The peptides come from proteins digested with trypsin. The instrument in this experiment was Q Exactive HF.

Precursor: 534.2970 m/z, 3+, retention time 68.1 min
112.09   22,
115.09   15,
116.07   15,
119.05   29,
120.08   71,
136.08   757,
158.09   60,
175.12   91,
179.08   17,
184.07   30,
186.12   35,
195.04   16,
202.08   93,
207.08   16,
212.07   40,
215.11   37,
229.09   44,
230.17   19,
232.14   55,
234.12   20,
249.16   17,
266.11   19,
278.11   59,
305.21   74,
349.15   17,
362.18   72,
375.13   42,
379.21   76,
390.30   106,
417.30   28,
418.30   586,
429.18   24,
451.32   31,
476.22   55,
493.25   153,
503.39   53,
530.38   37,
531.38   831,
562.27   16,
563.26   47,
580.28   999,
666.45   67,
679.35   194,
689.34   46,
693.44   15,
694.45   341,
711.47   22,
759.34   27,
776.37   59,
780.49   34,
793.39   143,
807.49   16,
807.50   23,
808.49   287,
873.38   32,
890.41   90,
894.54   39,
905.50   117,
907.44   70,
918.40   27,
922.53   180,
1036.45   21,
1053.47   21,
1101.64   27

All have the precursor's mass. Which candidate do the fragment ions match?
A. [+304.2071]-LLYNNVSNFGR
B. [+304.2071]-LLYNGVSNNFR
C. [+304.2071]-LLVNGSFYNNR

The answer is A.

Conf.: secure, 99%
Peaks accounted for:
175.12 y1
232.14 y2
379.21 y3
493.25 y4
580.28 y5
679.35 y6
793.39 y7
907.44 y8
418.30 b1
531.38 b2
694.45 b3
808.49 b4
922.53 b5
158.09 y1-NH3
215.11 y2-NH3
362.18 y3-NH3
476.22 y4-NH3
562.27 y5-H2O
563.26 y5-NH3
776.37 y7-NH3
890.41 y8-NH3
1053.47 y9-NH3
905.50 b5-NH3
390.30 a1
503.39 a2
666.45 a3
780.49 a4
894.54 a5
184.07 internal SN-H2O
202.08 internal SN
229.09 internal NN
278.11 internal YN
349.15 internal SNF
112.09 imm(R-NH3)
120.08 imm(F)
136.08 imm(Y)
305.21 whole tag